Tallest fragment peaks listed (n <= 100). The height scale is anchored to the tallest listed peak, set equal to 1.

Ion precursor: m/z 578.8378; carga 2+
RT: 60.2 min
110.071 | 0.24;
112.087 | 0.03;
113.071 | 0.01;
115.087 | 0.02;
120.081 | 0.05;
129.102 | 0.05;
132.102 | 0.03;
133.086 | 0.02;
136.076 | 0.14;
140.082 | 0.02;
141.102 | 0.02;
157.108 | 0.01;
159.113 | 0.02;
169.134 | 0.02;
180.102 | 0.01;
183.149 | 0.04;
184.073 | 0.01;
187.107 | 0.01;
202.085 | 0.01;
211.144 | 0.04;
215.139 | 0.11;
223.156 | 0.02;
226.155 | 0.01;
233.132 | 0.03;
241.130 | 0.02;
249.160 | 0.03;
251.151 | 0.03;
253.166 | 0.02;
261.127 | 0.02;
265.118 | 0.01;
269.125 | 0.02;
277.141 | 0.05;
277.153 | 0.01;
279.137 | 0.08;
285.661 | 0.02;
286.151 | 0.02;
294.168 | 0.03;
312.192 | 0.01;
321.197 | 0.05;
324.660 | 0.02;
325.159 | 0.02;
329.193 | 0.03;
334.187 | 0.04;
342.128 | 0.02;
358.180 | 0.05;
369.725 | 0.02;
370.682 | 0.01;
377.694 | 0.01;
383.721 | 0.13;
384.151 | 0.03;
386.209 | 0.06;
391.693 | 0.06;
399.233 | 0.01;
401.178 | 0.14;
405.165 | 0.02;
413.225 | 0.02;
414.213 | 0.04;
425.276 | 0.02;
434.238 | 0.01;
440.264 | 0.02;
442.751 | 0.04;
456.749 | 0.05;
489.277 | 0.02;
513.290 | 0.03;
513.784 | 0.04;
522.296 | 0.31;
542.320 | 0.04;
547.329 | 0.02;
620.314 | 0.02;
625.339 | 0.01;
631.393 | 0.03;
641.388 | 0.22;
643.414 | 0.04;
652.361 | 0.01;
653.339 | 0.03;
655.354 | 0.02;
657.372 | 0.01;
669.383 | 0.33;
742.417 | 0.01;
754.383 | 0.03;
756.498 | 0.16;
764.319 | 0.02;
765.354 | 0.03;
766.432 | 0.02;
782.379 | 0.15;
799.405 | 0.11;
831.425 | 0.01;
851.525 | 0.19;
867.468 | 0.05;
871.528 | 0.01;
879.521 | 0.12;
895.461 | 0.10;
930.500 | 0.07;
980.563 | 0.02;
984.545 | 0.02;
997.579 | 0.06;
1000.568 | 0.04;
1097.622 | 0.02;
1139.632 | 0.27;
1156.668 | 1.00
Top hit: REDIRELIL
Assignment confidence: very high, 99%
Chemical formula: C50H89N15O16
Calculated mass: 1155.6612 Da
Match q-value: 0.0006
Order not fixed by the main ion series: R5-E6
Fragment ions: 112.09 (imm(R-NH3)) | 132.10 (y1) | 269.13 (b2-NH3) | 286.15 (b2) | 384.15 (b3-NH3) | 391.69 (b6-NH3++) | 401.18 (b3) | 456.75 (b7++) | 513.29 (b8++) | 643.41 (y5) | 653.34 (b5-NH3) | 756.50 (y6) | 782.38 (b6-NH3) | 799.41 (b6) | 871.53 (y7) | 895.46 (b7-NH3) | 1000.57 (y8) | 1156.67 (p)
Apparently also in the isolation window: HRIYVPLM[Oxidation]L (2+), giving 279.14 (y2) | 294.17 (b2) | 489.28 (y4) | 669.38 (b5) | 766.43 (b6) | 879.52 (b7)

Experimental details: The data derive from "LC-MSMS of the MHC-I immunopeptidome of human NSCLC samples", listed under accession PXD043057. Sampled organism(s): Homo sapiens. Sample details: material: lung tumor tissue; clinical group: non-small cell lung carcinoma; extract: MHC class I immunoprecipitation (W6/32), eluted peptides. Prep note: protease digestion skipped. The spectra were recorded on orbitrap.